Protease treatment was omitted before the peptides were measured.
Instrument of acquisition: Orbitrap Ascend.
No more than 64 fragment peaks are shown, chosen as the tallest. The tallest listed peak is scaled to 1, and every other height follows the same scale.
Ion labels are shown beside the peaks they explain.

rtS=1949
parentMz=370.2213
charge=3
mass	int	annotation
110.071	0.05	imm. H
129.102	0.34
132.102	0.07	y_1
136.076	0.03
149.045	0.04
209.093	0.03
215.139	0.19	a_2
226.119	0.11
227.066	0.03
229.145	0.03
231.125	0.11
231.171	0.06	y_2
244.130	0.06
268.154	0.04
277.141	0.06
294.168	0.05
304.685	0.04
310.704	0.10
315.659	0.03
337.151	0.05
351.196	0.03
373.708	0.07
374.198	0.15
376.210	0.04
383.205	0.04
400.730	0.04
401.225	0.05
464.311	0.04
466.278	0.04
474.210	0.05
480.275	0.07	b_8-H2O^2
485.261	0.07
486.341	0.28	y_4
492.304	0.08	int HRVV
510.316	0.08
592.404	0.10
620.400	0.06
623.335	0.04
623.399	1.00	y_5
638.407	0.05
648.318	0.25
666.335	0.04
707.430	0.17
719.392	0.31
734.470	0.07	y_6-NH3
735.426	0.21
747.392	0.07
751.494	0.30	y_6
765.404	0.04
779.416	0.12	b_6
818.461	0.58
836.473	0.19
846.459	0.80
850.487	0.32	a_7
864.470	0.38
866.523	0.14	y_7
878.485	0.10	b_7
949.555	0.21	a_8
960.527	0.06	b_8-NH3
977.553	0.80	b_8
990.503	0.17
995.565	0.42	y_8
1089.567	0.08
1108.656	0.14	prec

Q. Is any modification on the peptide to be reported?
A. None to report.

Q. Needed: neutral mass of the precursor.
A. M = (m/z − 1.00728) × 3 = 1107.642 Da.

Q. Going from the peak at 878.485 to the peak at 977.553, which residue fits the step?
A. Delta = 99.068; match: valine (V) (residue mass 99.068).

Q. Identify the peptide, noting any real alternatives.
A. LEDKHRVVI [firm, 99%]

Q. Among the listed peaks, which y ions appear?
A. y1, y2, y4, y5, y6, y7 and y8.